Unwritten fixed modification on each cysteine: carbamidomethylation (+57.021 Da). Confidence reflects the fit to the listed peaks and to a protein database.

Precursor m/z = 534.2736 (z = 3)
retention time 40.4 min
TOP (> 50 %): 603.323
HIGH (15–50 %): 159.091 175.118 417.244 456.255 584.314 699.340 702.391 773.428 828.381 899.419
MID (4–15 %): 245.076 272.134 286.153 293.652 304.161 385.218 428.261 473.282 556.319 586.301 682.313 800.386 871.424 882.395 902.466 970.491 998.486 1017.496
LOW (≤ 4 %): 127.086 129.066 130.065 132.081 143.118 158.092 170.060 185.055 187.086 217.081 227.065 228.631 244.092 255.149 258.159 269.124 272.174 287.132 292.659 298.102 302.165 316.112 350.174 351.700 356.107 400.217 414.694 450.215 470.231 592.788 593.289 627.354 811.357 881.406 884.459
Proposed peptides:
1) RDLAQDEAVWLER: 0.99
Modifications: none
Calculated monoisotopic mass: 1599.8005 Da
Precursor error: -1.0 ppm
Explained intensity: 93%
Source protein: DNA-3-methyladenine glycosylase (MPG, P29372)
Position in protein: 234-246
Species: Homo sapiens
Precursor neutral mass: 1599.799 Da
Ion assignments: 175.118 -> y_1 | 304.161 -> y_2 | 417.244 -> y_3 | 603.323 -> y_4 | 302.165 -> y_4^2 | 702.391 -> y_5 | 351.700 -> y_5^2 | 773.428 -> y_6 | 902.466 -> y_7 | 1017.496 -> y_8 | 272.134 -> b_2 | 385.218 -> b_3 | 456.255 -> b_4 | 228.631 -> b_4^2 | 584.314 -> b_5 | 292.659 -> b_5^2 | 699.340 -> b_6 | 350.174 -> b_6^2 | 828.381 -> b_7 | 414.694 -> b_7^2 | 899.419 -> b_8 | 450.215 -> b_8^2 | 998.486 -> b_9 | 592.788 -> b_10^2 | 158.092 -> y_1-NH3 | 286.153 -> y_2-H2O | 287.132 -> y_2-NH3 | 400.217 -> y_3-NH3 | 586.301 -> y_4-NH3 | 293.652 -> y_4-NH3^2 | 884.459 -> y_7-H2O | 682.313 -> b_6-NH3 | 811.357 -> b_7-NH3 | 881.406 -> b_8-H2O | 882.395 -> b_8-NH3 | 428.261 -> a_4 | 556.319 -> a_5 | 800.386 -> a_7 | 871.424 -> a_8 | 970.491 -> a_9 | 217.081 -> int. DE-CO | 227.065 -> int. DE-H2O | 244.092 -> int. QD | 245.076 -> int. DE | 298.102 -> int. DEA-H2O | 316.112 -> int. DEA | 159.091 -> Imm-W | 593.289 -> b_10^2 isotope

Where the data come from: Material from Homo sapiens was analysed. Fragmentation used: HCD.